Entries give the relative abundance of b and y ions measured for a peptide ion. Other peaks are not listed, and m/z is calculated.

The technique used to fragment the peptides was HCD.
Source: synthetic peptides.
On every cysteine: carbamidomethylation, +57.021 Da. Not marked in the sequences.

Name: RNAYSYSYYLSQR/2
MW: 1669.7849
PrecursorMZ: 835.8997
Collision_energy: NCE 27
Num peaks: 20
175.119 100 y1
271.151 11 b2
303.178 11 y2
342.188 11 b3
390.210 11 y3
505.252 11 b4
584.757 22 b9(2+)
755.347 22 b6
842.379 22 b7
916.452 22 y7
1005.442 56 b8
1079.516 22 y8
1166.548 22 y9
1168.506 56 b9
1281.590 56 b10
1329.611 22 y10
1368.622 22 b11
1400.648 22 y11
1496.680 56 b12
1514.691 78 y12

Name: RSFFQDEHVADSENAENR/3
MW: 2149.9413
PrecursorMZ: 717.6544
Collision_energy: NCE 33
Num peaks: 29
175.119 7 y1
289.162 16 y2
391.209 3 b3
418.204 3 y3
489.242 6 y4
524.236 100 b8(2+)
538.277 7 b4
573.770 20 b9(2+)
603.284 14 y5
609.289 9 b10(2+)
621.279 8 y11(2+)
666.336 7 b5
666.802 12 b11(2+)
685.800 5 y12(2+)
710.318 3 b12(2+)
732.327 8 y6
774.839 3 b13(2+)
781.363 57 b6
819.359 41 y7
831.861 3 b14(2+)
867.379 3 b15(2+)
910.405 86 b7
931.901 3 b16(2+)
934.386 36 y8
997.927 2 y17(2+)
1005.423 96 y9
1047.464 15 b8
1104.492 32 y10
1241.551 3 y11

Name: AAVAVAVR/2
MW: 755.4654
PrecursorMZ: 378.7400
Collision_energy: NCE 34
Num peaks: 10
143.081 25 b2
175.119 45 y1
222.650 1 y4(2+)
242.150 25 b3
274.187 6 y2
313.187 4 b4
345.224 24 y3
444.293 49 y4
515.330 100 y5
614.398 36 y6

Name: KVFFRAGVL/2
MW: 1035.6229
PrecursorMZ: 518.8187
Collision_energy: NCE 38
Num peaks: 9
132.102 5 y1
228.171 4 b2
515.330 4 y5
662.398 17 y6
749.446 3 b6
806.467 3 b7
809.467 100 y7
905.536 1 b8
908.535 50 y8

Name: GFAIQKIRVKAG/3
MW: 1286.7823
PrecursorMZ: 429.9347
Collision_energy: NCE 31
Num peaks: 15
147.076 5 y2
205.097 28 b2
275.171 4 y3
276.134 10 b3
322.216 2 y6(2+)
374.240 1 y4
386.264 6 y7(2+)
450.293 26 y8(2+)
506.835 38 y9(2+)
530.341 7 y5
542.353 100 y10(2+)
615.888 1 y11(2+)
643.425 15 y6
771.520 22 y7
899.578 14 y8

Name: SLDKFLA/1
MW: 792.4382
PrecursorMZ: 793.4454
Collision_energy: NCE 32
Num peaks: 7
201.123 18 b2
316.150 20 b3
444.245 30 b4
478.302 11 y4
591.314 100 b5
593.329 8 y5
704.398 39 b6

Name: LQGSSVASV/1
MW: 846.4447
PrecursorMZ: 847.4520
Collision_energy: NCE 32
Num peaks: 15
118.086 2 y1
205.118 14 y2
242.150 100 b2
276.155 15 y3
299.171 42 b3
375.224 4 y4
386.203 27 b4
462.256 6 y5
473.235 15 b5
549.288 2 y6
572.304 21 b6
606.309 10 y7
643.341 15 b7
730.373 6 b8
734.368 3 y8